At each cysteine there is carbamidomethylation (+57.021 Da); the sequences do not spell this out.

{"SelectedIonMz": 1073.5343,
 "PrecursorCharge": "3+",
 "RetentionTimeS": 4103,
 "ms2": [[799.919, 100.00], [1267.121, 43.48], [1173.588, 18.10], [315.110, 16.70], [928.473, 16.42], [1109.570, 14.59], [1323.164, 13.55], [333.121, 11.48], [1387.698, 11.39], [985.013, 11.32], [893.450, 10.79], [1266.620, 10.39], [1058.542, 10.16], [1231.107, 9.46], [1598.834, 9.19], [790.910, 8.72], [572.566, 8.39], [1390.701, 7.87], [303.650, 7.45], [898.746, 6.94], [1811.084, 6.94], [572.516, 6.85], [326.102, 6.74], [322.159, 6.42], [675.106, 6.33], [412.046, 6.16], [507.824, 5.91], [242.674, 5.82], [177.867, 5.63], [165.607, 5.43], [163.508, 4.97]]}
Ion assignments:
| m/z | ion |
|---|---|
| 315.110 | b(3)-H2O+ |
| 333.121 | b(3)+ |
| 790.910 | y(16)-H2O++ |
| 799.919 | y(16)++ |
| 928.473 | y(19)++ |
| 985.013 | y(20)++ |
| 1058.542 | y(21)++ |
| 1173.588 | y(23)++ |
| 1231.107 | y(24)++ |
| 1266.620 | y(25)++ |
| 1323.164 | y(26)++ |
| 1598.834 | y(16)+ |
Proposed sequence: MNSIQIADETFIAADPAAVGAAVADTASWRR (prob. 0.90)
Precursor error: -0.5 ppm | Intensity explained: 57% | Backbone bonds with an ion: 9 of 30 | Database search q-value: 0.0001 | Protein: Polyketide cyclase / dehydrase and lipid transport (MSMEI_4152, I7GD54) | Position in protein: 1-31 | Species: Mycolicibacterium smegmatis | Observed mass: 3217.581 Da

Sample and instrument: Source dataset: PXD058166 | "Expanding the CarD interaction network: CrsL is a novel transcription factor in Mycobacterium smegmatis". The sample was prepared from Mycolicibacterium smegmatis. Experimental condition: material: cells; genotype: ApeB-FLAG; treatment: anhydrotetracycline induction; dose: 10 ng/mL anhydrotetracycline; time: stationary phase (24 h); medium: Middlebrook 7H9 with 0.2% glycerol and 0.05% Tween 80; extract: anti-FLAG immunoprecipitation eluate. The proteins had been digested by trypsin. Spectra were recorded on Orbitrap Fusion Lumos using HCD fragmentation.